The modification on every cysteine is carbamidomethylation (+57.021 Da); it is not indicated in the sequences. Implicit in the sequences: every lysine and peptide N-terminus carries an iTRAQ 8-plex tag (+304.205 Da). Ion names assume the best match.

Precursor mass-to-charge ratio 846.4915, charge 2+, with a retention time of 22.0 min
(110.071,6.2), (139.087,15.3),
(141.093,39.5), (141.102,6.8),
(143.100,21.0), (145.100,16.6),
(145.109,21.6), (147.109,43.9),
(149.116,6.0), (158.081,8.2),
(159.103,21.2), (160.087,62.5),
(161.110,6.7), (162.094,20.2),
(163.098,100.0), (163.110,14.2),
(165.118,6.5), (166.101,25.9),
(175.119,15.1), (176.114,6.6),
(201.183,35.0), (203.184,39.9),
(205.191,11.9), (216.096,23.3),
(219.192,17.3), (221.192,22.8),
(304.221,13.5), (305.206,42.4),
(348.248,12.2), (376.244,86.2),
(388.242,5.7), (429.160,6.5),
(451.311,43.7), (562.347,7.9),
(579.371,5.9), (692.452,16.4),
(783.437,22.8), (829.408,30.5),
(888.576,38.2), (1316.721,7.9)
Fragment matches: 451.311 (y1); 579.371 (y2); 692.452 (y3); 888.576 (y5); 1316.721 (y9); 376.244 (b1); 562.347 (y2-NH3); 348.248 (a1); 305.206 (intact tag)
Shortlist:
- APTDDPVIQK	99%
Mods: only the fixed ones
Chemical formula: C61[13C]14H126N18[15N]2O23
Error: -1.8 ppm
Explained intensity: 27%
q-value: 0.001
Source protein: Protein translocase subunit SecA (secA, B0JLJ4)
Position in protein: 611-620
Organism: Microcystis aeruginosa
Measured neutral mass: 1690.968 Da

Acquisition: The sample material stems from Microcystis aeruginosa. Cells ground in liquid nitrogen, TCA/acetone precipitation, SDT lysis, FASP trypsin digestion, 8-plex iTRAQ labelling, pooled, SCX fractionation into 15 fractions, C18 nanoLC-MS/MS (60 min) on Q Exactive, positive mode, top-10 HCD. The sample: strain: FACHB-905; material: cells; medium: BG-11 with varied phosphorus; time: 7 days; mixed conditions: phosphorus 5.4 mg/L (2 replicates), 0.054 mg/L (3 replicates), 0 mg/L (3 replicates); fraction: SCX fraction 10. Peptides were produced with trypsin as the protease. Precursors were fragmented using HCD; instrument: Q Exactive HF.